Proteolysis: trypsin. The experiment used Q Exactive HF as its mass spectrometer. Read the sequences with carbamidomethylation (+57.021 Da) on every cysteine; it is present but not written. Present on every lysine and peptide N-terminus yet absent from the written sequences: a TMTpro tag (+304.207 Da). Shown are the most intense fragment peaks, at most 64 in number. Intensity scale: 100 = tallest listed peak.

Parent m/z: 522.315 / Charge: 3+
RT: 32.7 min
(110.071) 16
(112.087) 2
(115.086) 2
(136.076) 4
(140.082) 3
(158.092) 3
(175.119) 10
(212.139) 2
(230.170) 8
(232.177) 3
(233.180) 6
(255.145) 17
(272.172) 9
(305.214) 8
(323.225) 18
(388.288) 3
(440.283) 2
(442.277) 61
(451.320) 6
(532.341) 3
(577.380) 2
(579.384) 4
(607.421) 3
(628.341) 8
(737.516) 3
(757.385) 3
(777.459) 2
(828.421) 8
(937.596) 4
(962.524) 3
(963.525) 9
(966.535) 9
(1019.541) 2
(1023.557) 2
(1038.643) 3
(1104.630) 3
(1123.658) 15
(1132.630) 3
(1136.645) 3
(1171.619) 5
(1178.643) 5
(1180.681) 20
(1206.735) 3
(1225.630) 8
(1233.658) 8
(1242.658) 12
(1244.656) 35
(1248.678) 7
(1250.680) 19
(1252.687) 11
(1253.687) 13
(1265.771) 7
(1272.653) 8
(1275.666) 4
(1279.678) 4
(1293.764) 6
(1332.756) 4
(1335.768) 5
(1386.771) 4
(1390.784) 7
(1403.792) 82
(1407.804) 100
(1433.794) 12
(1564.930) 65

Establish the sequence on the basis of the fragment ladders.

The precursor m/z of 522.315 at charge 3+ translates to a neutral mass of 1563.923 Da.

The y series goes from the C-terminus, and its starting value is water plus a proton (19.018):
y1 175.119: +156.101 = R
y2 272.172: +97.053 = P
y4 442.277: +170.105 = a gap (could be A + V, or G + L/I, in either order)
y 628.341: +186.064 = a gap (could be W, or A + D, or E + G, in either order)
y 757.385: +129.044 = E
y 828.421: +71.036 = A
From the last y ion to the whole peptide (MH+): 736.51 = K(+304.21) with the terminal +304.21

Series: b; read from: N-terminus; start: a proton (1.007):
b1 737.516: +736.509 = K(+304.21) with the terminal +304.21
b3 937.596: +200.080 = a gap (could be A + E, in either order)
b 1123.658: +186.062 = a gap (could be W, or A + D, or E + G, in either order)
b 1180.681: +57.023 = G
b 1293.764: +113.083 = L/I
From the last b ion up to MH+ less water: 253.16 = a gap (could be P + R, in either order)

Combined: KAE<gap 186.062>GLPR. These steps give only the mass of each gap. Each L may be isoleucine.

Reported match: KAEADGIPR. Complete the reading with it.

186.062: AD, 186.064 by calculation
The whole peptide comes to 1563.923 Da, against 1563.923 measured.

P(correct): 99%
Peak labels:
precursor: 1564.93
y4: 442.28
b6: 1180.68
y2-NH3: 255.15
b5: 1123.66
y1: 175.12
y2: 272.17
y6: 628.34
cleaved tag: 305.21
y8: 828.42
a7: 1265.77
b7: 1293.76
b3: 937.60
b1: 737.52
y1-NH3: 158.09
y7: 757.39
immonium R-NH3: 112.09